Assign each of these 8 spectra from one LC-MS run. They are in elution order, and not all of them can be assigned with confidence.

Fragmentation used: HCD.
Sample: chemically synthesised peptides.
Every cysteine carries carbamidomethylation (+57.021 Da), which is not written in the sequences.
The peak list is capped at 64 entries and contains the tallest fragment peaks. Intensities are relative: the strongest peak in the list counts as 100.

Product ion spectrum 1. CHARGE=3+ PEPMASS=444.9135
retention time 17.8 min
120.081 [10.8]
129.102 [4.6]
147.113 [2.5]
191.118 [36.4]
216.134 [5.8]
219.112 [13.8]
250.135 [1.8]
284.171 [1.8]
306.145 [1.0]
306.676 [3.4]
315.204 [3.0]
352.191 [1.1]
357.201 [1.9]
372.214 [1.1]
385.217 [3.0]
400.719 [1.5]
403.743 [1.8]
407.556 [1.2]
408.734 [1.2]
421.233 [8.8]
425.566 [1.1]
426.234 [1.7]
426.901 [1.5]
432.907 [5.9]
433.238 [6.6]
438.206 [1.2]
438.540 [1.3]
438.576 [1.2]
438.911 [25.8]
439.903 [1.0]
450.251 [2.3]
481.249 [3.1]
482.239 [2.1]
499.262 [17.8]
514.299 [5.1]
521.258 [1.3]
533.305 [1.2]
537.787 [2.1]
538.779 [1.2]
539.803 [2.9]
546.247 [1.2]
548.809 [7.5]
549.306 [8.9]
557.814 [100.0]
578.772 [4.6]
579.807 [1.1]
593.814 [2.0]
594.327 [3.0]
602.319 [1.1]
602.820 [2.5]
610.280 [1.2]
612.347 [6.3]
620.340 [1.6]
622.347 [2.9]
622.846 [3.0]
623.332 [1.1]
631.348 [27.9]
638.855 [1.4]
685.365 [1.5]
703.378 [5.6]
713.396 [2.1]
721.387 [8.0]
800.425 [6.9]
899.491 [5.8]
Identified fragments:
  147.113 y1 +K
  284.171 y2 +H
  385.217 y3 +T
  499.262 y4 +N
  250.135 y4++
  612.347 y5 +L
  306.676 y5++
  713.396 y6 +T
  357.201 y6++
  800.425 y7 +S
  400.719 y7++
  899.491 y8 +V
  450.251 y8++
  514.299 y9++ +K
  557.814 y10++ +S
  372.214 y10+++
  631.348 y11++ +F
  421.233 y11+++
  219.112 b2 +AF
  306.145 b3 +S
  533.305 b5 +KV
  620.340 b6 +S
  721.387 b7 +T
  593.814 b11++
  129.102 y1-H2O
  481.249 y4-H2O
  482.239 y4-NH3
  548.809 y10-H2O++
  549.306 y10-NH3++
  622.347 y11-H2O++
  703.378 b7-H2O
  352.191 b7-H2O++
  408.734 b8-H2O++
  191.118 a2
  438.911 precursor-H2O+++
  216.134 int(SK)
  315.204 int(SKV)
  120.081 immonium F
  622.846 y11-H2O++ iso1
Match: AFSKVSTLNTHK
Confidence: 99%
Explained intensity: 87%

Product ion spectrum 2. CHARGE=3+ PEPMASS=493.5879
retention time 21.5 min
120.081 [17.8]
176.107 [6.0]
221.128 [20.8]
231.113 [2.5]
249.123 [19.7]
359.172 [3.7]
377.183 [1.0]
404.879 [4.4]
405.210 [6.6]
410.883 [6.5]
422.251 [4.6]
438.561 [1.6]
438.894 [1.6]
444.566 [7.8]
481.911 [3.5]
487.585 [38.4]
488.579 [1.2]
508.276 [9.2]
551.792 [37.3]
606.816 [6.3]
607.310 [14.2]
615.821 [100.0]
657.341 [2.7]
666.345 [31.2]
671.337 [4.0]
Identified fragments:
  422.251 y6++
  508.276 y8++ +GD
  551.792 y9++ +S
  615.821 y10++ +Q
  410.883 y10+++
  666.345 y11++ +T
  444.566 y11+++
  249.123 b2 +FT
  377.183 b3 +Q
  606.816 y10-H2O++
  607.310 y10-NH3++
  657.341 y11-H2O++
  231.113 b2-H2O
  359.172 b3-H2O
  221.128 a2
  487.585 precursor-H2O+++
  120.081 immonium F
Match: FTQSGDLYRHVR
Confidence: 90%
Explained intensity: 92%

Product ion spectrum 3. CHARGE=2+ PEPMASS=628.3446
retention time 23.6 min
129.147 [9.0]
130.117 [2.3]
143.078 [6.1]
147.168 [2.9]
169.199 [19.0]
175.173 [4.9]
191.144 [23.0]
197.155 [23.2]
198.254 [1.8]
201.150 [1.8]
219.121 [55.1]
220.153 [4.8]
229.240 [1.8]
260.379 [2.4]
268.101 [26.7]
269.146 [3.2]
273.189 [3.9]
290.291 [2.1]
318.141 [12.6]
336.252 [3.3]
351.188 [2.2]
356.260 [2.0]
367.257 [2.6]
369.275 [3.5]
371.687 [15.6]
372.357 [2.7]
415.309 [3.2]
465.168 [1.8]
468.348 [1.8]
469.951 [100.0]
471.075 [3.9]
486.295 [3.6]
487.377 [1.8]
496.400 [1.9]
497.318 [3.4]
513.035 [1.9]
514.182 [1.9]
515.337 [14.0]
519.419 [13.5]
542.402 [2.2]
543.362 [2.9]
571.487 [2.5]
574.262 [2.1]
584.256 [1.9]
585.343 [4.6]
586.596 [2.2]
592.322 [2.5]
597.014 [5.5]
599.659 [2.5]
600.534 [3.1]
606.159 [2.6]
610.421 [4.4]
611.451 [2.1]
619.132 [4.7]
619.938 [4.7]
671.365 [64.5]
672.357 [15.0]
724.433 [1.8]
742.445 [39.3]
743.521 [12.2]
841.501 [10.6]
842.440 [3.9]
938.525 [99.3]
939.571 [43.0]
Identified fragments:
  841.501 y8
  938.525 y9 +P
Match: SMVPVAPSSPKR
Confidence: 60%

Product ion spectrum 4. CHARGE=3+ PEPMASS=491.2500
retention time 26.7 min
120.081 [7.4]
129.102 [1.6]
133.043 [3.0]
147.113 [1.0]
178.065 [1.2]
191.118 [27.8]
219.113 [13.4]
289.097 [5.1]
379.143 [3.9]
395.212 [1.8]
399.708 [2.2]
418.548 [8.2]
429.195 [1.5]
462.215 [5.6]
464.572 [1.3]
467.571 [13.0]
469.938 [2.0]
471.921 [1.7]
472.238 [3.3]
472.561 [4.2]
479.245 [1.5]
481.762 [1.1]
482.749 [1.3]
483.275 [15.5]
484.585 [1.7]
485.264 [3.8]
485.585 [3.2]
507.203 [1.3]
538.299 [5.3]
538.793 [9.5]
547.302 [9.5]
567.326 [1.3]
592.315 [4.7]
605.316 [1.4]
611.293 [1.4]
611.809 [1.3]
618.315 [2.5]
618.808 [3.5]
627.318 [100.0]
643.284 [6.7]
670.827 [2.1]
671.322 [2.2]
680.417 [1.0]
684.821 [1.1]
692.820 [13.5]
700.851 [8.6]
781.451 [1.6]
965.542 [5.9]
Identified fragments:
  147.113 y1 +K
  567.326 y4 +TRY
  680.417 y5 +L
  781.451 y6 +T
  965.542 y8 +PS
  483.275 y8++
  547.302 y9++ +Q
  627.318 y10++ +C
  418.548 y10+++
  700.851 y11++ +F
  467.571 y11+++
  219.113 b2 +AF
  379.143 b3 +C
  507.203 b4 +Q
  129.102 y1-H2O
  538.299 y9-H2O++
  538.793 y9-NH3++
  618.315 y10-H2O++
  618.808 y10-NH3++
  191.118 a2
  289.097 int(CQ)
  120.081 immonium F
  133.043 immonium C(cam)
Match: AFCQPSTLTRYK
Confidence: 99%
Explained intensity: 78%

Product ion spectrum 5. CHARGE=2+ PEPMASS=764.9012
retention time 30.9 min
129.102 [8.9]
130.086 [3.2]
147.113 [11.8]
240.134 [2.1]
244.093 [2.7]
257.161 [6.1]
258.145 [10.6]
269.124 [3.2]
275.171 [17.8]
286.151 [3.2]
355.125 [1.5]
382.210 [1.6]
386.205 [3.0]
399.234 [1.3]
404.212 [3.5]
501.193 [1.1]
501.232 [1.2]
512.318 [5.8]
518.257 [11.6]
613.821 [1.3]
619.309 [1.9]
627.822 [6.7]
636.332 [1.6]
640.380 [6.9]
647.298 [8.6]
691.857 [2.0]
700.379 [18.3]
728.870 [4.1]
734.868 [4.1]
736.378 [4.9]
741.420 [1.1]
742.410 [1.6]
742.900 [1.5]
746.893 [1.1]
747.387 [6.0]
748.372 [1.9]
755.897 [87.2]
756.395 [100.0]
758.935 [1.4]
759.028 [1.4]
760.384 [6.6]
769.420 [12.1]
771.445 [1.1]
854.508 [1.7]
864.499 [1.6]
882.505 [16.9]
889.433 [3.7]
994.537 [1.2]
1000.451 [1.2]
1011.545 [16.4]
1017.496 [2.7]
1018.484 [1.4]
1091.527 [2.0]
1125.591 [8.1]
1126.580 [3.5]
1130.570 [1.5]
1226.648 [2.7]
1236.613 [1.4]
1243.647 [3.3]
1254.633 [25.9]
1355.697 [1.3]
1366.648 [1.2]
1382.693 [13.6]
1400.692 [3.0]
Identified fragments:
  147.113 y1 +K
  275.171 y2 +Q
  404.212 y3 +E
  518.257 y4 +N
  647.298 y5 +E
  760.384 y6 +I
  889.433 y7 +E
  1017.496 y8 +Q
  1130.570 y9 +I
  1243.647 y10 +L
  700.379 y11++ +R
  286.151 b2 +ER
  399.234 b3 +L
  512.318 b4 +I
  640.380 b5 +Q
  769.420 b6 +E
  882.505 b7 +I
  1011.545 b8 +E
  1125.591 b9 +N
  1254.633 b10 +E
  627.822 b10++
  1382.693 b11 +Q
  691.857 b11++
  129.102 y1-H2O
  130.086 y1-NH3
  257.161 y2-H2O
  258.145 y2-NH3
  386.205 y3-H2O
  501.232 y4-NH3
  1000.451 y8-NH3
  613.821 y10-NH3++
  269.124 b2-NH3
  382.210 b3-NH3
  864.499 b7-H2O
  1236.613 b10-H2O
  619.309 b10-NH3++
  741.420 a6
  854.508 a7
  755.897 precursor-H2O++
  756.395 precursor-NH3++
  244.093 int(EN)
  501.193 int(ENEQ)
Match: ERLIQEIENEQK
Confidence: 99%
Explained intensity: 90%

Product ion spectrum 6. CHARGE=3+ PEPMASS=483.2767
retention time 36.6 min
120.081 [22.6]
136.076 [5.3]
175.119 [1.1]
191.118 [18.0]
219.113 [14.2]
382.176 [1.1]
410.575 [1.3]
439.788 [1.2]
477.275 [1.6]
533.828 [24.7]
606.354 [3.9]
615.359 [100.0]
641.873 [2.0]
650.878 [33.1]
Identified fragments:
  175.119 y1 +R
  439.788 y7++
  533.828 y9++ +TS
  615.359 y10++ +Y
  410.575 y10+++
  650.878 y11++ +A
  219.113 b2 +FA
  382.176 b3 +Y
  606.354 y10-H2O++
  641.873 y11-H2O++
  191.118 a2
  477.275 precursor-H2O+++
  120.081 immonium F
  136.076 immonium Y
Match: FAYTSLLAIHRR
Confidence: 90%
Explained intensity: 100%

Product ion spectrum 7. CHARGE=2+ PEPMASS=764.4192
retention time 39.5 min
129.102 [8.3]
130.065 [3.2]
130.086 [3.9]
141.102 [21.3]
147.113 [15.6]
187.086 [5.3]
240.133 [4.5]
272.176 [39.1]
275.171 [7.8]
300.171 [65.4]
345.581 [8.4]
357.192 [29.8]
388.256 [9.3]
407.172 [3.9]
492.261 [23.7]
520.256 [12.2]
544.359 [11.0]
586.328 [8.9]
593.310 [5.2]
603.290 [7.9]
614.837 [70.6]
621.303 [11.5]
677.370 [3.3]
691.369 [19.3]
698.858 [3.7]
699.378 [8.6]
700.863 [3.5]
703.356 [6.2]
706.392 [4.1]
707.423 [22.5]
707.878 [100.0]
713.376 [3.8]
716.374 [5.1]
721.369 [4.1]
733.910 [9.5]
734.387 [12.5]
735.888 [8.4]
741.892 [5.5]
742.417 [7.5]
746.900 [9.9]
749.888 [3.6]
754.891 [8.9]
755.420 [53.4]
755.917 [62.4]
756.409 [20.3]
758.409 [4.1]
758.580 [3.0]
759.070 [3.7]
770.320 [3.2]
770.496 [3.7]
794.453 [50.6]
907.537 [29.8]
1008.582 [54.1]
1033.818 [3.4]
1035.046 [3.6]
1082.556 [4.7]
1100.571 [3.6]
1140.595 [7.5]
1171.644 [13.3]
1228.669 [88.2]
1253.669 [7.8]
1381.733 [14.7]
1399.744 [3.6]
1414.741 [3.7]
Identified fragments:
  147.113 y1 +K
  275.171 y2 +Q
  388.256 y3 +L
  544.359 y4 +R
  707.423 y5 +Y
  794.453 y6 +S
  907.537 y7 +L
  1008.582 y8 +T
  1171.644 y9 +Y
  586.328 y9++
  1228.669 y10 +G
  614.837 y10++
  1414.741 y11 +W
  707.878 y11++
  300.171 b2 +IW
  357.192 b3 +G
  520.256 b4 +Y
  621.303 b5 +T
  734.387 b6 +L
  1140.595 b9 +SYR
  1253.669 b10 +L
  1381.733 b11 +Q
  691.369 b11++
  129.102 y1-H2O
  130.086 y1-NH3
  603.290 b5-H2O
  716.374 b6-H2O
  272.176 a2
  492.261 a4
  593.310 a5
  706.392 a6
  755.420 precursor-H2O++
  407.172 int(WGY)
  755.917 precursor-H2O++ iso1
Match: IWGYTLSYRLQK
Confidence: 99%
Explained intensity: 83%

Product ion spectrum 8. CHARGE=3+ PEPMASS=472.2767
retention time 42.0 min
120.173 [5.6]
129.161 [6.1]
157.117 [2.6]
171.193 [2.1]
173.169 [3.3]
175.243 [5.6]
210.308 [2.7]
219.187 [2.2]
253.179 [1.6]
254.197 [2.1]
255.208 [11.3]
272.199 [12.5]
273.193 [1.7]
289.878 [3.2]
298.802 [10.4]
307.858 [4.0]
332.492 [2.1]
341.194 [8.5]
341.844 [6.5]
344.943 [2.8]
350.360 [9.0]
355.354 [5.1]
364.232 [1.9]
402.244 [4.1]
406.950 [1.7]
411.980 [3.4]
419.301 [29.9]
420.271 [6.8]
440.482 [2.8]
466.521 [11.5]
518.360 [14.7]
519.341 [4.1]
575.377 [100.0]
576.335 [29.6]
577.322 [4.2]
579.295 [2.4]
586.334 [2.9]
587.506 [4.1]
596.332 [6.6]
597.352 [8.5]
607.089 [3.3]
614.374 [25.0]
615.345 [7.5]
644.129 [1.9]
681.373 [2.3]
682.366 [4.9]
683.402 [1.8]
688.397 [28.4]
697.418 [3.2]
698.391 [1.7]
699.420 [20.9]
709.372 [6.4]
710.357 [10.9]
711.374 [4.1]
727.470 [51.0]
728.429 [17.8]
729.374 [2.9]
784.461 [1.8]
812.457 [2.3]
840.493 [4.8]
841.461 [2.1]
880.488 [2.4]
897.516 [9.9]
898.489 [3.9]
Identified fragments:
  840.493 b7
  897.516 b8 +G
  784.461 y7-NH3
  880.488 b8-NH3
Match: QIRESILGVFPR
Confidence: 60%